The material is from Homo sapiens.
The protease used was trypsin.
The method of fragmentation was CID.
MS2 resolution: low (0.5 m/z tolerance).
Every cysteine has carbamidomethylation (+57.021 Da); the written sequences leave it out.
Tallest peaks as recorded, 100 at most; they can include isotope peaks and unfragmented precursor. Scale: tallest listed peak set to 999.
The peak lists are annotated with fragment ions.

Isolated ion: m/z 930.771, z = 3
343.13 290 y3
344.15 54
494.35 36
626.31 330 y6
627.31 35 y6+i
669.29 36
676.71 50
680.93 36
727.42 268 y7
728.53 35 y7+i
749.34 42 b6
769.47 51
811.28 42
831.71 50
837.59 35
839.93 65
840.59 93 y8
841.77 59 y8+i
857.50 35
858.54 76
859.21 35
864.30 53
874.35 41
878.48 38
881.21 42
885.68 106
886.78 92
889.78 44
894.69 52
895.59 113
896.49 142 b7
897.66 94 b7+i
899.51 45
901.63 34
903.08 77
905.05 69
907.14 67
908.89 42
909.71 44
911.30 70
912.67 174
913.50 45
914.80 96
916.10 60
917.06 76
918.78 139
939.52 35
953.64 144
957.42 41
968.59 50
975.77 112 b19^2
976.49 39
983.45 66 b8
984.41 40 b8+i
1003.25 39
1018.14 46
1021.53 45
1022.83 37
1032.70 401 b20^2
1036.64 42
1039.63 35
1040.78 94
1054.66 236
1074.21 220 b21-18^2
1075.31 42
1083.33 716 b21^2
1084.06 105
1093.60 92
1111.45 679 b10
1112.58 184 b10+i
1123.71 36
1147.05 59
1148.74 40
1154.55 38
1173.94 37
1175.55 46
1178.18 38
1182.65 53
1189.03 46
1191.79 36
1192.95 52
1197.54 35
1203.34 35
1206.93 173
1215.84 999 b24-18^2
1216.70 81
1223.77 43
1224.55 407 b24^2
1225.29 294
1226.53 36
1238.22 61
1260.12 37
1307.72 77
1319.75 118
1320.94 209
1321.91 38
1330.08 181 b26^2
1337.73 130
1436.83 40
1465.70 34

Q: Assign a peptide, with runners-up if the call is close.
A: {"VEFDEEFSGAPVEGAGEEALTPSVPIN": "99%"}

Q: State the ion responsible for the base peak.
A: It is b24-18^2 at m/z 1215.84: the first 24 residues (VEFDEEFSGAPVEGAGEEALTPSV), charge 2+ after loss of water.

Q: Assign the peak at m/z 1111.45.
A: That's b10 at m/z 1111.45, in other words the first 10 residues (VEFDEEFSGA), charge 1+.

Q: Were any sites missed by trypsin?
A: Missed sites: 0.